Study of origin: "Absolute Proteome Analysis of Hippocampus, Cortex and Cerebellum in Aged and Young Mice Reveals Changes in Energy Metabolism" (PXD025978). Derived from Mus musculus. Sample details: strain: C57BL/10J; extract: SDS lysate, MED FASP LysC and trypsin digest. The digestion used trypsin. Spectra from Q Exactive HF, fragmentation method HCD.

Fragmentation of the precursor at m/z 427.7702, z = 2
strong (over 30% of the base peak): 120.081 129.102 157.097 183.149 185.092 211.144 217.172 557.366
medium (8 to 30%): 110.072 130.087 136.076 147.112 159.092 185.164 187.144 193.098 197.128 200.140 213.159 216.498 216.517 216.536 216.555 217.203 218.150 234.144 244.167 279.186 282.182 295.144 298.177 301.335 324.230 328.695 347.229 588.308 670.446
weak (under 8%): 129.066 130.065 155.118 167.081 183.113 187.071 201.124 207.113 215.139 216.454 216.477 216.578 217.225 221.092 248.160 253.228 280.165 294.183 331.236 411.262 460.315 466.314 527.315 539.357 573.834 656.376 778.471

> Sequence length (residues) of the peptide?
8 residues in total.

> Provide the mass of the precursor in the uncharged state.
A neutral mass of 853.526 Da follows from (m/z − 1.00728) × 2.

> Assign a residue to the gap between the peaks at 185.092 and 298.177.
A difference of 113.085 is observed; it matches leucine or isoleucine (L/I), residue mass 113.084.

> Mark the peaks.
y1 +K (147.11) | y2 +S (234.14) | y3 +L (347.23) | y4 +L (460.32) | y5 +P (557.37) | y5++ (279.19) | y6 +L (670.45) | b2 +SP (185.09) | b3 +L (298.18) | y1-H2O (129.10) | y1-NH3 (130.09) | y5-H2O (539.36) | b2-H2O (167.08) | b3-H2O (280.17) | a2 (157.10) | int. LPL (324.23) | int. PLLS (411.26)

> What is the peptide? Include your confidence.
SPLPLLSK - 99%